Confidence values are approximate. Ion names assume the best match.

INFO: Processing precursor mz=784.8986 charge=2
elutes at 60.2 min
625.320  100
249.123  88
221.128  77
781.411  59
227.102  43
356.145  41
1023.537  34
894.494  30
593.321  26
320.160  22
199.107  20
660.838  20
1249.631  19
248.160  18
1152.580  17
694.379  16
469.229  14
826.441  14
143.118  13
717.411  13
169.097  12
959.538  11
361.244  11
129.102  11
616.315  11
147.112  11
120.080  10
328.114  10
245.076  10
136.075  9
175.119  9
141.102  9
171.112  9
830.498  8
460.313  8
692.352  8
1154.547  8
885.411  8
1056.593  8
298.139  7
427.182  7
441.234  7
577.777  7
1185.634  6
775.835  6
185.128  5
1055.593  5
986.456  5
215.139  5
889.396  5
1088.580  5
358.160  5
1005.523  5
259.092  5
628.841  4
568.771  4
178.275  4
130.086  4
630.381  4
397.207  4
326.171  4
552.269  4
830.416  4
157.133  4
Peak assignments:
ion	m/z
imm(F)	120.080
y1-H2O	129.102
y1-NH3	130.086
internal AP-CO	141.102
y1	147.112
internal AP	169.097
internal PE-CO	199.107
internal LT	215.139
a2	221.128
internal PE	227.102
y2	248.160
b2	249.123
internal EE	259.092
internal APE	298.139
b3	320.160
internal PEE	356.145
y3	361.244
internal APEE	427.182
y4	460.313
internal PEEI	469.229
y11-CH4SO(2+)	593.321
y11-H2O(2+)	616.315
y11(2+)	625.320
y12-CH4SO(2+)	628.841
y6-CH4SO	630.381
y12(2+)	660.838
y6	694.379
y7-CH4SO	717.411
y7	781.411
y8-CH4SO	830.498
y8	894.494
y9-CH4SO	959.538
y9-H2O	1005.523
y9	1023.537
y10-CH4SO	1088.580
y10	1152.580
y11-CH4SO	1185.634
y11	1249.631
Likeliest peptide: TFAPEEISSM[Oxidation]VLTK, probability 0.99
Matched intensity: 82%
Cleavages seen: 11 of 13
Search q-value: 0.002
Order not fixed by the main ion series: T1-F2, S9-M10

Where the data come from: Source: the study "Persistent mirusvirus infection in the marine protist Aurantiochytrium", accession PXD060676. Sample details: organism: Aurantiochytrium limacinum; strain: ATCC MYA-1381. Digestion of the proteins employed trypsin. Instrument: Orbitrap Fusion Lumos (fragmentation by HCD).